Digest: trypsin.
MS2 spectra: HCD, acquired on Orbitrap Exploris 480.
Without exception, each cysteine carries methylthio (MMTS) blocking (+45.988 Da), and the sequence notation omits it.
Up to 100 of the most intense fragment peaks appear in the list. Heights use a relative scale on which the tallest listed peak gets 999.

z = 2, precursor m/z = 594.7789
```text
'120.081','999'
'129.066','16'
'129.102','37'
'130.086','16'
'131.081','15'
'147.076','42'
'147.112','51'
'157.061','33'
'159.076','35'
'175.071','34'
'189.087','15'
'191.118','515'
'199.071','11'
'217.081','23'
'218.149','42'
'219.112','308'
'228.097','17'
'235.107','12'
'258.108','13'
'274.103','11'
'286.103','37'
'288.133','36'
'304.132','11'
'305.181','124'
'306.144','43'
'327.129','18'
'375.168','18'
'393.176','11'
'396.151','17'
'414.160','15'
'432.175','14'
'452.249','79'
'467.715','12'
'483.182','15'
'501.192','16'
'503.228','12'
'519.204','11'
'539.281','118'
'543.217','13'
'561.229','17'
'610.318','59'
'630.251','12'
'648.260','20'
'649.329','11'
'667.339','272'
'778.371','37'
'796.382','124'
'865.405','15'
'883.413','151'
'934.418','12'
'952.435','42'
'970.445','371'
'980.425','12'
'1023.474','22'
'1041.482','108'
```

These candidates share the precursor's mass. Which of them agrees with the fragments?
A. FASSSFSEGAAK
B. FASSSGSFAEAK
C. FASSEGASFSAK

Candidate C: FASSEGASFSAK. Matched fragment ions of the b and y series: 9 for A, 9 for B and 14 for C.

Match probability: 0.99
Identified fragments: 120.081 imm. F, 129.066 internal GA, 129.102 y1-H2O, 130.086 y1-NH3, 131.081 internal AS-CO, 147.076 internal SS-CO, 147.112 y1, 157.061 internal SS-H2O, 159.076 internal AS, 175.071 internal SS, 189.087 internal SE-CO, 191.118 a2, 199.071 internal SE-H2O, 217.081 internal SE, 218.149 y2, 219.112 b2, 235.107 internal SF, 258.108 internal EGA, 274.103 internal SEG, 288.133 b3-H2O, 305.181 y3, 306.144 b3, 375.168 b4-H2O, 393.176 b4, 452.249 y4, 539.281 y5, 561.229 b6-H2O, 610.318 y6, 649.329 y7-H2O, 667.339 y7, 778.371 y8-H2O, 796.382 y8, 865.405 y9-H2O, 883.413 y9, 952.435 y10-H2O, 970.445 y10, 1023.474 y11-H2O, 1041.482 y11